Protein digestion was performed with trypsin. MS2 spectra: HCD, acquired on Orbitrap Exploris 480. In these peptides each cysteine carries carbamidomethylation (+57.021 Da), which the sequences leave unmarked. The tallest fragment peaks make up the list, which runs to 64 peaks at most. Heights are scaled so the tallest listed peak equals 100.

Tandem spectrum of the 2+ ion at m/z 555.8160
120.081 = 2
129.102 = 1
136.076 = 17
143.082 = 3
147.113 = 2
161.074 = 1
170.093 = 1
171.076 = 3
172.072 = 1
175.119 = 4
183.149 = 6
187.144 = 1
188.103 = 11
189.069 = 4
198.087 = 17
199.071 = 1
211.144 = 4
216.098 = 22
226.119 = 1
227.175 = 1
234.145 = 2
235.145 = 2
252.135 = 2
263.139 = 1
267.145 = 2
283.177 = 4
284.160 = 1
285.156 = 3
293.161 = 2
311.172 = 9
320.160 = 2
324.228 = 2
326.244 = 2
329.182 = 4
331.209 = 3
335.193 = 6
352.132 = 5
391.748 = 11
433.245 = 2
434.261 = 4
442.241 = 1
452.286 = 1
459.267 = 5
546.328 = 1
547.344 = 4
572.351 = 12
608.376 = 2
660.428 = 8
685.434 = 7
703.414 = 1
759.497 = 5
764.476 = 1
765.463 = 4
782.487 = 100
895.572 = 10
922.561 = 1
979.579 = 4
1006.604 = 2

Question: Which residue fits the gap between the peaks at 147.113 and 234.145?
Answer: The match is serine (S): gap 87.032, residue mass 87.032.

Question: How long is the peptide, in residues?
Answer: Its length is 10 residues.

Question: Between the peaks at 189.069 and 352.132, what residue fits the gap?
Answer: A difference of 163.063 is observed; it matches tyrosine (Y), residue mass 163.063.

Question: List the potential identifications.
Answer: MGYVLLVTSK [99%]

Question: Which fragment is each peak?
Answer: imm. Y = 136.076; y_6 = 660.428; y_3 = 335.193; b_3 = 352.132; y_7 = 759.497; y_9 = 979.579; y_5 = 547.344; b_2 = 189.069; y_4 = 434.261; y_2 = 234.145; y_1 = 147.113; y_8 = 922.561; y_1-H2O = 129.102; a_2 = 161.074

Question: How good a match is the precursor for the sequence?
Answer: Using the theoretical m/z of 555.8150, one obtains an error of +1.8 ppm.

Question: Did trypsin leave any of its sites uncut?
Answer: The peptide contains none.

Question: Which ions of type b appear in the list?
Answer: b2 and b3.

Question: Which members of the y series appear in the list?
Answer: y1, y2, y3, y4, y5, y6, y7, y8 and y9.